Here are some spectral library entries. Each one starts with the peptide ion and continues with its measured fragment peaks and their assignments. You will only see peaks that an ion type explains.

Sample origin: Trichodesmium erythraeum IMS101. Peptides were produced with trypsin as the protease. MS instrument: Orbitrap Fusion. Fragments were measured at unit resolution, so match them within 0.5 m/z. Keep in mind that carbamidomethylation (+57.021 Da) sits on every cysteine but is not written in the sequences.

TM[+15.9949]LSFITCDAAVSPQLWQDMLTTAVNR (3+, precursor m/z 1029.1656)
159.1 21 immonium W
249.1 18 b2
289.1 43 y2
362.2 19 b3
388.2 25 y3
459.3 40 y4
543.2 19 y5-NH3 or b9++
560.3 75 y5
561.2 37 y5 isotope
578.2 39 b5-H2O
579.2 20 b5-H2O isotope
596.2 19 b5
661.3 90 y6
662.4 32 y6 isotope
691.3 20 b6-H2O
709.3 37 b6
774.4 79 y7
775.4 36 y7 isotope
905.5 81 y8
906.4 42 y8 isotope
1020.5 94 y9
1021.5 56 y9 isotope
1131.5 41 y10-NH3
1132.5 21 y10-NH3 isotope
1148.5 100 y10
1149.5 51 y10 isotope
1334.5 87 y11
1335.6 79 y11 isotope
1447.7 28 y12
1448.6 20 y12 isotope
1672.8 30 y14
Assignment confidence: 99%

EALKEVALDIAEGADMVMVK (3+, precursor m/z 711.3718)
129.1 28 y1-H2O
147.1 31 y1
173.1 20 a2
201.1 44 b2
246.2 27 y2
377.2 32 y3
476.3 34 y4
553.3 20 b5-H2O
571.3 38 b5
607.3 33 y5
608.3 17 y5 isotope
652.3 26 b6-H2O
670.3 22 b6 or b13++
722.3 24 y6
741.4 33 b7
742.3 19 b7 isotope
850.4 68 y8
854.4 25 b8
969.4 100 b9
979.4 33 y9
993.4 24 b19++
1050.4 27 y10
Assignment confidence: 99%

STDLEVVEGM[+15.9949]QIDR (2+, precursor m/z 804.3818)
158.1 39 y1-NH3
171.0 34 b2-H2O
175.2 43 y1
286.1 33 b3-H2O
290.1 22 y2
304.1 57 b3
399.2 21 b4-H2O
417.1 37 b4
531.4 40 y4
546.2 21 b5
678.3 21 y5
718.3 28 y6-NH3
735.3 94 y6
864.3 100 y7
865.4 30 y7 isotope
963.4 41 y8
964.4 22 y8 isotope
1062.5 44 y9
Assignment confidence: 99%

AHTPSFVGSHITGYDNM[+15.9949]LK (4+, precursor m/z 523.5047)
136.1 51 immonium Y
147.2 13 y1
209.1 65 b2
260.2 14 y2
282.1 94 a3
292.2 15 b3-H2O
310.2 91 b3
476.2 65 b5-H2O
477.2 16 b5-H2O isotope
494.2 45 b5
495.2 12 b5 isotope
521.3 28 y4
604.3 18 y10++
613.3 17 a6
623.3 100 b6-H2O
624.3 28 b6-H2O isotope
636.3 36 y5
637.3 13 y5 isotope
641.3 45 b6
642.3 17 b6 isotope
676.3 30 y12++
726.3 12 y13++
799.4 12 y6
856.4 38 y7
857.3 15 y7 isotope
957.4 65 y8
958.4 34 y8 isotope
1070.4 29 y9
1071.5 17 y9 isotope
Assignment confidence: 99%

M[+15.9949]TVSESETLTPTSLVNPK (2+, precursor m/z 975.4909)
226.1 12 y2-H2O
231.1 25 b2-H2O
244.1 31 y2
249.1 63 b2
330.2 19 b3-H2O
341.2 15 y3-NH3
348.1 75 b3
358.2 39 y3
417.1 23 b4-H2O
435.2 12 b4
457.2 25 y4
570.3 11 y5
633.3 10 b6-H2O
657.3 15 y6
855.5 100 y8
856.4 32 y8 isotope
956.6 35 y9
957.4 22 y9 isotope
1069.5 17 y10
1170.6 26 y11
1386.7 16 y13
1387.7 10 y13 isotope
1602.8 13 y15
1603.6 10 y15 isotope
Assignment confidence: 99%